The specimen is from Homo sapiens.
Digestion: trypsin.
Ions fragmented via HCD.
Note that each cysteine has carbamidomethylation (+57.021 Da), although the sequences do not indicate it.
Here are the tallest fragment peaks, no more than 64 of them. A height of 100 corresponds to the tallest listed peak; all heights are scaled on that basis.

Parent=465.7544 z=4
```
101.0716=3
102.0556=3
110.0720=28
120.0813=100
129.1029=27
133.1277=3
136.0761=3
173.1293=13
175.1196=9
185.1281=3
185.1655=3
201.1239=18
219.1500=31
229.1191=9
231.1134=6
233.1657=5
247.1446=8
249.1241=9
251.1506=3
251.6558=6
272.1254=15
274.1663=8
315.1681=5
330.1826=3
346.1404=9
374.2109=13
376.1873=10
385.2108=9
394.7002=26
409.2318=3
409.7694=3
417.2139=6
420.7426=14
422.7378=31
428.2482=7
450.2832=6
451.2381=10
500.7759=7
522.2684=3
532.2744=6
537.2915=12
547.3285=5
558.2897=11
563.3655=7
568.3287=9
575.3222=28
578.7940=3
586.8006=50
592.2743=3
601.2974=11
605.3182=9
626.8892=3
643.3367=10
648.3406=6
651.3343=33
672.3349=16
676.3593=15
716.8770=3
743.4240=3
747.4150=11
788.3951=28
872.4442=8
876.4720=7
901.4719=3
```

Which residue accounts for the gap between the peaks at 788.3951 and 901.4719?
Delta = 113.0768; match: leucine or isoleucine (L/I) (residue mass 113.0841).

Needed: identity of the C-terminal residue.
The residue is arginine (R).

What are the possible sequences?
AKDLFIGDVIHNAGPHR
Certainty: 0.99

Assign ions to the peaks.
ion	m/z
immonium H	110.07
immonium F	120.08
y1	175.12
internal-DL-CO	201.12
internal-DL	229.12
internal-IH	251.15
internal-GDV	272.13
b3	315.17
internal-DLF	376.19
internal-IGDV	385.21
y7^2	394.70
y3	409.23
b4	428.25
y8^2	451.24
y9^2	500.78
y5	537.29
a5	547.33
y10^2	558.29
b5	575.32
y11^2	586.80
y12^2	643.34
y6	651.33
y13^2	716.88
y7	788.40
y8	901.47

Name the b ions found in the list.
b3, b4 and b5.

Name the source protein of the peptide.
N-acetyllactosaminide beta-1,3-N-acetylglucosaminyltransferase 2 (B3GNT2, Q9NY97), residues 267 to 283.